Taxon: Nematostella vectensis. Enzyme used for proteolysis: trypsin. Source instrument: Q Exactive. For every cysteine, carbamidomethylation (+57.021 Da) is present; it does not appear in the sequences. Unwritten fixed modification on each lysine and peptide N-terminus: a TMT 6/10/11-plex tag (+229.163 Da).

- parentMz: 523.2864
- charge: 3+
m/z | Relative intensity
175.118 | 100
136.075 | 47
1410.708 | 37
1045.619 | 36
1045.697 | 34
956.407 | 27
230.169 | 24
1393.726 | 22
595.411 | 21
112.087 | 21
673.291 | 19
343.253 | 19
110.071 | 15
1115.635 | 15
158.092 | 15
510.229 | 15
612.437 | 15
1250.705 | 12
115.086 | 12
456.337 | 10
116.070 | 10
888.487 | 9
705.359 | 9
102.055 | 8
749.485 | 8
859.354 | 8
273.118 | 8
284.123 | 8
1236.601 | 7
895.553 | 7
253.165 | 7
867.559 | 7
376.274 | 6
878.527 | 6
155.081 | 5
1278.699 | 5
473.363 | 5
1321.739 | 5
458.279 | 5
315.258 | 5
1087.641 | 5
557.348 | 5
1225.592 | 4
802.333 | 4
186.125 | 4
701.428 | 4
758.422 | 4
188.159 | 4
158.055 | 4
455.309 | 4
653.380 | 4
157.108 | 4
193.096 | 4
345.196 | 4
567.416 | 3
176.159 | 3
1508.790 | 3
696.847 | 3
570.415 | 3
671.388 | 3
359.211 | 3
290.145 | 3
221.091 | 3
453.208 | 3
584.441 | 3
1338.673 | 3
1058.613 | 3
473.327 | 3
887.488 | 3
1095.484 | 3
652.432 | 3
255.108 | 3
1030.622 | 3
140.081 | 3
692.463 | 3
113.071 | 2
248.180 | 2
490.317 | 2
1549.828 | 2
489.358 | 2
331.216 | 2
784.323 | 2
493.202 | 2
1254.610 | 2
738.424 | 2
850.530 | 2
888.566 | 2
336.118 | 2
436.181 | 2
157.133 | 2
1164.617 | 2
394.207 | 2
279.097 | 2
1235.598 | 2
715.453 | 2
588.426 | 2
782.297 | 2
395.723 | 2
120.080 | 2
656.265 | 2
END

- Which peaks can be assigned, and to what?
  y1 175.12, y2 290.15, y3 453.21, y4 510.23, y5 673.29, y6 802.33, y7 859.35, y8 956.41, y10 1225.59, b1 343.25, b2 456.34, b3 612.44, b6 895.55, b7 1058.61, b8 1115.64, b9 1278.70, b10 1393.73, y1-H2O 157.11, y1-NH3 158.09, y2-NH3 273.12, y3-NH3 436.18, y4-NH3 493.20, y5-NH3 656.27, y6-H2O 784.32, y9-NH3 1095.48, b3-NH3 595.41, b4-NH3 692.46, b5-NH3 749.49, b6-NH3 878.53, a1 315.26, a3 584.44, a6 867.56, a7 1030.62, a8 1087.64, a9 1250.71, int PG 155.08, int YG-CO 193.10, int YG 221.09, int YD 279.10, int PGE 284.12, int GYD 336.12, Imm-E 102.06, Imm-R-NH3 112.09, Imm-Y 136.08, intact tag 230.17

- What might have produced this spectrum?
  1) LLRPGEYGYDR (prob. 0.99)

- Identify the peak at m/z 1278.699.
  m/z 1278.699 is due to b9, that is, the first 9 residues (LLRPGEYGY), charge 1+.

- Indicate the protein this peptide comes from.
  Mab-21-like nucleotidyltransferase domain-containing protein (NEMVEDRAFT_v1g196227, A7RF16), residues 110 to 120.